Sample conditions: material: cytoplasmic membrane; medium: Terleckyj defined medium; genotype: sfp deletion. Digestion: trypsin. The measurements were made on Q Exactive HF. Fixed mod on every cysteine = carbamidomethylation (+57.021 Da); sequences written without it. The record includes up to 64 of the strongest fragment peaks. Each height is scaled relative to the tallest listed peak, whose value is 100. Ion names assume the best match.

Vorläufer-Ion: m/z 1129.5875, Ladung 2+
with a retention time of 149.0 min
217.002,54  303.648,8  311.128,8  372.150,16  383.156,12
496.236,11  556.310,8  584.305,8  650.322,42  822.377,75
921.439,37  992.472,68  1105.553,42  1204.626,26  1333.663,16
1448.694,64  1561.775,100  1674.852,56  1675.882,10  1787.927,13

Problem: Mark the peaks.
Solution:
372.150  b4
556.310  a6
584.305  b6
650.322  y5
822.377  y7
921.439  y8
992.472  y9
1105.553  y10
1204.626  y11
1333.663  y12
1448.694  y13
1561.775  y14
1674.852  y15
1787.927  y16

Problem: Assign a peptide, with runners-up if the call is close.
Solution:
- AQGDVLILDEVLAVGDEAFQR, probability 99%

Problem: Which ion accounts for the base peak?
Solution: Ion y14 is the peak at m/z 1561.775: the last 14 residues (LDEVLAVGDEAFQR), charge 1+.

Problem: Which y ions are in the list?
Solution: y5, y7, y8, y9, y10, y11, y12, y13, y14, y15 and y16.

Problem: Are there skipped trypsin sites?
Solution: Zero.

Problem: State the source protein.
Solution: ABC transporter ATP-binding protein (rgpDc, O82876), residues 168 to 188.